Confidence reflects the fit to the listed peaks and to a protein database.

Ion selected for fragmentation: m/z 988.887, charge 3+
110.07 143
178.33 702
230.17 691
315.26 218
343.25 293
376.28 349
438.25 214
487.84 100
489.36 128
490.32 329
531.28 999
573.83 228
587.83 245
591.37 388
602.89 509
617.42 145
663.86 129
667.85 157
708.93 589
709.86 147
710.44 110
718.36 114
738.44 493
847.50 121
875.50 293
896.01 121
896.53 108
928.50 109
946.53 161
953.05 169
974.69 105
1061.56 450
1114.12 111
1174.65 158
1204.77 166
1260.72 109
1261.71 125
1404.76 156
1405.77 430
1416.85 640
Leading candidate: (+229.16)-LFTFHADIC(+57.02)TLPDTEK(+229.16)QIK(+229.16)
Posterior probability: 99%
Not ruled out: n/a
PTMs: a TMT 6/10/11-plex tag on the N-terminus, carbamidomethylation on C9, a TMT 6/10/11-plex tag on K16 and a TMT 6/10/11-plex tag on K19 | Formula: C127[13C]12H221N28[15N]3O37S | Theoretical neutral mass: 2963.6399 Da | Explained intensity: 78% | Backbone bonds with an ion: 16 of 18 | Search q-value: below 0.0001 | From protein: Albumin (ALB, P02769) | Position in protein: 529-547 | Organism: Bos taurus | Observed mass: 2963.639 Da | Order taken from the database: P12-D13, T14-E15
Assigned peaks:
110.07	Imm-H
230.17	tag ion
315.26	a1
343.25	b1
376.28	y1
438.25	b5++
487.84	y4++
489.36	y2
490.32	b2
531.28	b7++
587.83	b8++
591.37	b3
602.89	y6++
617.42	y3
667.85	b9++
708.93	y8++
710.44	a4
718.36	b10++
738.44	b4
847.50	a5
875.50	b5
896.01	y11++
928.50	PDTEK(+229.16)Q internal
946.53	b6
1061.56	b7
1114.12	y15++
1174.65	b8
1204.77	y6
1416.85	y8

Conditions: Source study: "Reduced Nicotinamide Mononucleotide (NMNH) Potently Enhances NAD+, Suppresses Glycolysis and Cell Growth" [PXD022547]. The sample comes from Homo sapiens. Sample details: material: cultured cells. Digestion of the proteins employed trypsin. The mass spectrometer used was Orbitrap Fusion Lumos, with HCD as the fragmentation method.